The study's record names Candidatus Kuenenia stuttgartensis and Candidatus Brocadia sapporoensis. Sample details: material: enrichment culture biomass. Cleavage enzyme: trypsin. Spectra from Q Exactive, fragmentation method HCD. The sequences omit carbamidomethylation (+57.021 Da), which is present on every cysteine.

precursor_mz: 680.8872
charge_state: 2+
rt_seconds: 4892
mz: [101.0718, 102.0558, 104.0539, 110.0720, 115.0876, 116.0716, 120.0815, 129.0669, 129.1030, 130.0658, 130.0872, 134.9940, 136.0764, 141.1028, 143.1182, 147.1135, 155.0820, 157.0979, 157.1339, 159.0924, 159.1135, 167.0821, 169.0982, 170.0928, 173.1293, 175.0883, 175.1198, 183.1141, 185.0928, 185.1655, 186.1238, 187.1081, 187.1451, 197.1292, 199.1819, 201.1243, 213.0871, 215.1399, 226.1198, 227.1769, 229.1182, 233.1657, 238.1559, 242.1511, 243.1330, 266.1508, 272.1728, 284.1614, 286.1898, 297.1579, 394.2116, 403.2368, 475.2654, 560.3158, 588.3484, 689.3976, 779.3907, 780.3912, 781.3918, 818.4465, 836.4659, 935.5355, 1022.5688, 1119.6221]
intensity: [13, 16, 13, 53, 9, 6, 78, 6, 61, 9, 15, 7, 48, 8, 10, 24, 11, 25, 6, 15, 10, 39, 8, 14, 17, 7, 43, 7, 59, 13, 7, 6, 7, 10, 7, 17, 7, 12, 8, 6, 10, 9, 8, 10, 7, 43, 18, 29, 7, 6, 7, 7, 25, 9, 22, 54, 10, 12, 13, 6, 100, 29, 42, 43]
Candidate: AGLPSVFTISNVR
Assignment confidence: very high, 99%
Competing matches: none
Mods: none
Formula: C61H101N17O18
Theoretical neutral mass: 1359.7510 Da
Mass error: +6.5 ppm
Matched intensity: 43%
Backbone bonds with an ion: 9 of 12
Species: Kuenenia stuttgartiensis
Observed mass: 1359.760 Da
Stretches of unproven order: A1-G2, S10-V12
Annotated peaks: 101.07 a2, 120.08 Imm-F, 129.07 b2, 175.12 y1, 242.15 b3, 266.15 internal PSV-H2O, 284.16 internal PSV, 475.27 y4, 560.32 y10++, 588.35 y5, 689.40 y6, 836.47 y7, 935.54 y8, 1022.57 y9, 1119.62 y10